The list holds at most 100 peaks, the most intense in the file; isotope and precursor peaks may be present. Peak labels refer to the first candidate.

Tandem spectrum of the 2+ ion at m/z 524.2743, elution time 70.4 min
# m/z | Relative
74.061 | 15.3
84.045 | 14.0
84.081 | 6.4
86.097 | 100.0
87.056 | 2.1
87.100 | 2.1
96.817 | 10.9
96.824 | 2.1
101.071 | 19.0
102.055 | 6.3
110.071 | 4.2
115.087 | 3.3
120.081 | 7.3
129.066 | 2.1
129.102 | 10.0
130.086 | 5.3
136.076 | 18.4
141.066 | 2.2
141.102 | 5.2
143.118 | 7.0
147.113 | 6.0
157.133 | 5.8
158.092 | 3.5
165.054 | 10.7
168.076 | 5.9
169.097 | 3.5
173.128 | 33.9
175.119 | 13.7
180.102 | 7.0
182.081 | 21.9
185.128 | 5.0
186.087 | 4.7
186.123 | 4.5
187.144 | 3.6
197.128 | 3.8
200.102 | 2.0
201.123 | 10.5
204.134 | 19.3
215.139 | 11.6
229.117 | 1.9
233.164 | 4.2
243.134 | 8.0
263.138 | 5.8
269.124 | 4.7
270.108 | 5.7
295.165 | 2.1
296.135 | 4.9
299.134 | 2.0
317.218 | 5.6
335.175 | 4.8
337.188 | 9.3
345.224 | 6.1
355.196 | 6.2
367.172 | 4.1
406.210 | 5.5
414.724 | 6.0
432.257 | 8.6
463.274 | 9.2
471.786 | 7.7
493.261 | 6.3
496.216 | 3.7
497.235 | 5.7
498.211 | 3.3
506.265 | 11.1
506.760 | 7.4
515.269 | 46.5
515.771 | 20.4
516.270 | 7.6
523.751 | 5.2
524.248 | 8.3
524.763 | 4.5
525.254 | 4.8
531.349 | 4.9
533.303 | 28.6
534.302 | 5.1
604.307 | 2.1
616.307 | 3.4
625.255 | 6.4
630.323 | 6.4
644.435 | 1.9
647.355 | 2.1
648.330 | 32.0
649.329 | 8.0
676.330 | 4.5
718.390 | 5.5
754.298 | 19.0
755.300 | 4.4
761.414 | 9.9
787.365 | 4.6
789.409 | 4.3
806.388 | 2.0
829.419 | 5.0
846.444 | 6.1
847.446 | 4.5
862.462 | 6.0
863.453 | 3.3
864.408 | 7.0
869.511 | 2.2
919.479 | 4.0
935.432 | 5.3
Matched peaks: {"175.119": "y1", "345.224": "y3", "432.257": "y4", "533.303": "y5", "648.330": "y6", "761.414": "y7", "862.462": "y8", "919.479": "y9", "186.087": "b2", "630.323": "y6-H2O", "168.076": "b2-H2O", "269.124": "b3-H2O", "270.108": "b3-NH3", "497.235": "b5-H2O", "101.071": "a1", "158.092": "a2", "515.269": "prec-H2O++", "74.061": "imm. T", "84.045": "imm. Q-NH3", "86.097": "imm. L/I", "87.100": "imm. L/I isotope", "515.771": "prec-H2O++ isotope", "516.270": "prec-H2O++ 2nd isotope", "534.302": "y5 isotope", "649.329": "y6 isotope"}
Top candidate: QGTLDTSGLR (almost certain)
PTMs: none; Molecular formula: C42H74N14O17; Calculated mass: 1046.5356 Da; Share of listed intensity explained: 44%; Observed mass: 1046.534 Da; Order taken from the database: G8-L9

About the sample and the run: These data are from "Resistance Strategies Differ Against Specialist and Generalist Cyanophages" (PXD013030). Sample details: organism: Synechococcus; treatment: cyanophage infection. The protein sample was treated with trypsin for digestion. Instrument: Q Exactive (fragmentation by HCD).